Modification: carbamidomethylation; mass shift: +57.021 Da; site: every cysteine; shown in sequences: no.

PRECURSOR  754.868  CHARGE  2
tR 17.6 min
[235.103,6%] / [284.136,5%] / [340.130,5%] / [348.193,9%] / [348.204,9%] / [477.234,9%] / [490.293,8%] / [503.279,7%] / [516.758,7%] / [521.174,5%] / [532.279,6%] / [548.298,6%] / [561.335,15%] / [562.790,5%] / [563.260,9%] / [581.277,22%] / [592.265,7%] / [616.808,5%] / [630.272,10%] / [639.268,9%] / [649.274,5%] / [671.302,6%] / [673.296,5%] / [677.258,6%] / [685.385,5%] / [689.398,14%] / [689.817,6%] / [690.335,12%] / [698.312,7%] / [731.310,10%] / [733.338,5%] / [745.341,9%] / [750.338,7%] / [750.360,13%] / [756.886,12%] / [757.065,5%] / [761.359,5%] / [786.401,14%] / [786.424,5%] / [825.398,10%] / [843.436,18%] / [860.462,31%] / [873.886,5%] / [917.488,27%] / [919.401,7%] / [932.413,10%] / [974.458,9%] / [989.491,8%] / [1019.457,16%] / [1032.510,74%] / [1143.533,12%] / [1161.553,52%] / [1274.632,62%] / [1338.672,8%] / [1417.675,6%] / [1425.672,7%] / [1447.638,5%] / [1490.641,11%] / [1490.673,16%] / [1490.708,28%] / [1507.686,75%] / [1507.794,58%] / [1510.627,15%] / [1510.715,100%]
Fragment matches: 348.193: b(3), 477.234: b(4), 490.293: y(4), 516.758: y(10)^2, 561.335: y(5), 581.277: y(11)^2, 592.265: b(5), 649.274: b(6), 689.398: y(6), 786.401: y(7)-NH3, 843.436: y(8)-NH3, 860.462: y(8), 917.488: y(9), 1019.457: b(10), 1032.510: y(10), 1143.533: y(11)-H2O, 1161.553: y(11), 1274.632: y(12)
Possible peptides:
1) YAIEDGGNQATLTR (very strong)
Mods: none; Chemical formula: C63H101N19O24; Calculated monoisotopic mass: 1507.7267 Da; Share of listed intensity explained: 41%; Cleavages seen: 8 of 13; From protein: Trichohyalin-like protein 1 (Tchhl1, Q9D3P1); Residues: 18-31

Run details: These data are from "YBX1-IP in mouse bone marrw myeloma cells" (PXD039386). The sample derives from Mus musculus. Digestion of the proteins employed trypsin. Instrument: Q Exactive HF, CID.